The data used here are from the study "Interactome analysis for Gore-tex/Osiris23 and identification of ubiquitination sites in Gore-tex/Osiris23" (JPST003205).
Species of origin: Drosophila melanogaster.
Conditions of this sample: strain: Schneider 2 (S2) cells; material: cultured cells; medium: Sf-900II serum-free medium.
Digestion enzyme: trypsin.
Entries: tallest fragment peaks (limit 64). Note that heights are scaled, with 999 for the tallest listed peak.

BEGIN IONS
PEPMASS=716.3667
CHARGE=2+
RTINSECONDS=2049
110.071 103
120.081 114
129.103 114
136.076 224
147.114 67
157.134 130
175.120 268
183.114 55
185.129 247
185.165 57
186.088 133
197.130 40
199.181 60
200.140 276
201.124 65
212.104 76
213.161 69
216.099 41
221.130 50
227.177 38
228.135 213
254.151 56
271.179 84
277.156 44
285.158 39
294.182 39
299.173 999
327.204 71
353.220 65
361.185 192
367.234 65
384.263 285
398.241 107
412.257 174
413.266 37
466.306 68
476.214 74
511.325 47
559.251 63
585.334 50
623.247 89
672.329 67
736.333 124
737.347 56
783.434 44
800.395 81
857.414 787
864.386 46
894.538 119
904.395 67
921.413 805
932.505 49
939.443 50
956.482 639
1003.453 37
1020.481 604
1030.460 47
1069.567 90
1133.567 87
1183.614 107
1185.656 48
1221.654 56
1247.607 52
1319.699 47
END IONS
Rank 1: IANIVGQLM[+15.9949]DADR, 99%
Modifications: oxidation on M9 | Monoisotopic mass: 1430.7188 Da | Precursor error: +0.1 ppm | Explained intensity: 78% | Cleavages seen: 10 of 12 | Protein: Karst, isoform E (kst, A8JNJ6) | Organism: Drosophila melanogaster | Neutral mass: 1430.719 Da | Order taken from the database: I1-A2, A11-D12
Fragment matches: a2 157.134, y1 175.120, b2 185.129, int(IV-CO) 185.165, int(AN) 186.088, int(NI-CO) 200.140, int(IV) 213.161, int(NI) 228.135, a3 271.179, int(VGQ) 285.158, b3 299.173, int(NIV) 327.204, y3 361.185, a4 384.263, int(ANIV) 398.241, b4 412.257, y4 476.214, b5 511.325, y5-CH4SO 559.251, y5 623.247, y6-CH4SO 672.329, y6 736.333, y7-CH4SO 800.395, y8-CH4SO 857.414, y7 864.386, y8 921.413, y9-CH4SO 956.482, y9-NH3 1003.453, y9 1020.481, y10-CH4SO 1069.567, y10 1133.567, y11-CH4SO 1183.614, y11 1247.607